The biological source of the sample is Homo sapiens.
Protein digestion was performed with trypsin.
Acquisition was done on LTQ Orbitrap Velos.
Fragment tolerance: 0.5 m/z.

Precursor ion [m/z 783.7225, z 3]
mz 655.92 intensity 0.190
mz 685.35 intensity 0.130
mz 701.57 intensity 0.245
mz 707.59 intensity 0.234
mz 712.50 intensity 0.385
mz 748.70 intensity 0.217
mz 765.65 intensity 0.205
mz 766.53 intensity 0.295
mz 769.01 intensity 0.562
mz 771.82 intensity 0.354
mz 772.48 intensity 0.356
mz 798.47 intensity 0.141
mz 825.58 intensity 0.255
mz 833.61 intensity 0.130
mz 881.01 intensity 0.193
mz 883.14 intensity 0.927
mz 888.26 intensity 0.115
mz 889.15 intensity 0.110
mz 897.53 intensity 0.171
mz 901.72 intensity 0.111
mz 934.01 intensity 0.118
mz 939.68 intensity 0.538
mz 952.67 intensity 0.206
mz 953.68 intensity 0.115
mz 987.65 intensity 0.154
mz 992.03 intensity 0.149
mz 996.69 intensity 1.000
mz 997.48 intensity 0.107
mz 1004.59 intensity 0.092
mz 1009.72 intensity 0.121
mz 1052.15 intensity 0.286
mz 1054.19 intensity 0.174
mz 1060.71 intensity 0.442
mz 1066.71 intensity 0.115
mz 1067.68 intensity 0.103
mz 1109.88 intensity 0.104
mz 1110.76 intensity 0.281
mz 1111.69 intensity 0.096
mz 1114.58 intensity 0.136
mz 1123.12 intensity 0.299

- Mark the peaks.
  655.92  y10++
685.35  y5
712.50  y11++
769.01  y12++
798.47  y6
825.58  y13++
883.14  y14++
897.53  y7 or b15++
939.68  y15++
996.69  y16++
1060.71  y17++

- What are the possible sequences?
  DNQNLDILLFHEVLEYMSR
Confidence in the match: 0.99
Lower-ranked matches: none in contention

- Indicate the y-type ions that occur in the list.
  y5, y6, y10, y11, y12, y13, y14, y15, y16 and y17.

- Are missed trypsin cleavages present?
  No.